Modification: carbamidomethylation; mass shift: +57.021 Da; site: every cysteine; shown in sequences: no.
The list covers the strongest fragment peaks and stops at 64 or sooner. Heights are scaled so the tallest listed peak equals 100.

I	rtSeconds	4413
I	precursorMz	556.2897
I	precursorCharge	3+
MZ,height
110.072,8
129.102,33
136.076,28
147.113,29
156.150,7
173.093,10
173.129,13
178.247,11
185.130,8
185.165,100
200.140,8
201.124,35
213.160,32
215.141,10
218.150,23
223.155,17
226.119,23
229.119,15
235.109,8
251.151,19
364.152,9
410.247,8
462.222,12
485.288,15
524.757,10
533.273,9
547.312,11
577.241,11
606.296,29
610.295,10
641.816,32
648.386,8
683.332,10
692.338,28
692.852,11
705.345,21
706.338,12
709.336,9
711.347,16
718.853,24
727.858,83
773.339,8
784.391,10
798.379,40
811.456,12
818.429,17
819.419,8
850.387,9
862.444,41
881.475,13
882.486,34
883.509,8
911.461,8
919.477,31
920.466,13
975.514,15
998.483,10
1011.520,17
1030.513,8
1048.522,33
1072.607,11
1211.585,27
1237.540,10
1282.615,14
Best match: VIATAYETLKDDEAK
Est. probability: 0.99
Precursor mass error: +0.7 ppm
Matched intensity: 61%
Protein: DnaJ homolog dnj-2 (dnj-2, Q17433)
Position in protein: 84-98
Organism: Caenorhabditis elegans
Measured neutral mass: 1665.847 Da
Annotated peaks:
m/z 129.10: y1-18
m/z 136.08: immonium Y
m/z 147.11: y1
m/z 173.09: int. AT
m/z 185.13: int. IA
m/z 185.17: a2
m/z 200.14: y2-18
m/z 201.12: y2-17
m/z 213.16: b2
m/z 215.14: int. TL
m/z 218.15: y2
m/z 235.11: int. AY
m/z 364.15: int. AYE
m/z 462.22: y4
m/z 524.76: y9^2+
m/z 577.24: y5
m/z 606.30: y10^2+
m/z 641.82: y11^2+
m/z 683.33: y12-18^2+
m/z 692.34: y12^2+
m/z 705.35: y6
m/z 718.85: y13-18^2+
m/z 727.86: y13^2+
m/z 784.39: y14^2+
m/z 818.43: y7
m/z 919.48: y8
m/z 1030.51: y9-18
m/z 1048.52: y9
m/z 1072.61: b10-18
m/z 1211.59: y10
m/z 1282.62: y11

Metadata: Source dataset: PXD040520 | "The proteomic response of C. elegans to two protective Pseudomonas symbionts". organism=Caenorhabditis elegans. Recorded for this sample: material: whole body; genotype: wild type; treatment: Escherichia coli OP50 (control); time: 12 h post L4 (young adult); medium: peptone-free medium plates. Digestion protease: trypsin. Instrument = Orbitrap Fusion Lumos; fragmentation = HCD.